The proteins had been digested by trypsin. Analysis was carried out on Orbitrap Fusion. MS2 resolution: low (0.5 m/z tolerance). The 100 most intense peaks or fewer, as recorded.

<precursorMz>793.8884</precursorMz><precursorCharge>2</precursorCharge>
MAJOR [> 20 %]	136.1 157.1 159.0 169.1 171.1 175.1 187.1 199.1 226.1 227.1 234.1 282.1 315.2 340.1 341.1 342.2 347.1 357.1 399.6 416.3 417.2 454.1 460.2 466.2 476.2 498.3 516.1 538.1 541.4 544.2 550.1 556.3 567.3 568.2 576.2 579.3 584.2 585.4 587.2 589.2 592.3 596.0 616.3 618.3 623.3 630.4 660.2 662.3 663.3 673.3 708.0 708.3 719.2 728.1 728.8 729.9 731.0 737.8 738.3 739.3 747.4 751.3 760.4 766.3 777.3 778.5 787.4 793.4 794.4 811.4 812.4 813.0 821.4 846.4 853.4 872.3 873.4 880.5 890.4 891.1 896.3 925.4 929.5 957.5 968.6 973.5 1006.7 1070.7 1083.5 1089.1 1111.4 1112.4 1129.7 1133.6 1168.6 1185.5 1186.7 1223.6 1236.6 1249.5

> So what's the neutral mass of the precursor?
That works out to 1585.762 Da: (m/z − 1.00728) × 2.

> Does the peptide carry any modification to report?
No, there is none to report.

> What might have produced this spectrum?
IPENGGEIDWEISK
P(correct): 0.99

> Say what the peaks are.
y2 at 234.1, y3 at 347.1, y4 at 476.2, y5 at 662.3, y6 at 777.3, y7 at 890.4, y10 at 1133.6, y10²⁺ at 567.3, b3 at 340.1, b4 at 454.1, b6 at 568.2, b9 at 925.4, b10 at 1111.4, b11-NH3 at 1223.6, W immonium at 159.0, y5+i at 663.3, b10+i at 1112.4

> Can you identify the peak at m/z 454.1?
mz=454.1; ion=b4; description=the first 4 residues (IPEN), charge 1+

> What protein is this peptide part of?
Glycosyl transferase, family 2 (Tery_2707, Q111C8), residues 1028 to 1041.

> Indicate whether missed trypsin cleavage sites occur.
It has none.